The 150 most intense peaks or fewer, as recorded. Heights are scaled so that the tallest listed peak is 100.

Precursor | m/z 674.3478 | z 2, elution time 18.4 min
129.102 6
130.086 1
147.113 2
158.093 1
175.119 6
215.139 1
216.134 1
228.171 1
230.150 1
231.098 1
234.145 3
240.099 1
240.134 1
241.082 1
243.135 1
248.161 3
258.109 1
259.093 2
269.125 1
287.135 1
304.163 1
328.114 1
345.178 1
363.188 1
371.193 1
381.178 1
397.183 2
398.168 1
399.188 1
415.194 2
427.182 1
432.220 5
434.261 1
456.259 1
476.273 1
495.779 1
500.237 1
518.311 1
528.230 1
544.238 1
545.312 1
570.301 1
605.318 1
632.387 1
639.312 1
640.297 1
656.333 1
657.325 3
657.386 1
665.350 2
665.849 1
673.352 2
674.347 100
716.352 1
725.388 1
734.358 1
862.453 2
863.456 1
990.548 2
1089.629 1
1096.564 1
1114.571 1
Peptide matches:
  EEVKKEELESK (confidence 0.90)
Modifications: none
Chemical formula: C57H98N14O23
Monoisotopic mass: 1346.6929 Da
Precursor error: -8.8 ppm
Matched intensity: 18%
Backbone bonds with an ion: 9 of 10
Precursor neutral mass: 1346.681 Da
Fragment ions:
* 129.102 = y(1)-18
* 130.086 = y(1)-17
* 147.113 = y(1)
* 216.134 = y(2)-18
* 231.098 = a(2)
* 234.145 = y(2)
* 241.082 = b(2)-18
* 259.093 = b(2)
* 345.178 = y(3)-18
* 363.188 = y(3)
* 476.273 = y(4)
* 495.779 = y(8)^2
* 545.312 = y(9)^2
* 605.318 = y(5)
* 665.350 = p-18^2
* 665.849 = p-18^2 isotope
* 716.352 = y(6)-18
* 725.388 = b(6)-18
* 734.358 = y(6)
* 862.453 = y(7)
* 863.456 = y(7) isotope
* 990.548 = y(8)
* 1096.564 = b(9)-18
* 1114.571 = b(9)

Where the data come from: Source species: Homo sapiens. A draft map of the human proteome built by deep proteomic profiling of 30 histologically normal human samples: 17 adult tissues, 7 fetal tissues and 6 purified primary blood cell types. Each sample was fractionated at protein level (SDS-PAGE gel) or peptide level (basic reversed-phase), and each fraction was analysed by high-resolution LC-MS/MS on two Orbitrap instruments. The proteins were cleaved with trypsin. Acquired with HCD fragmentation.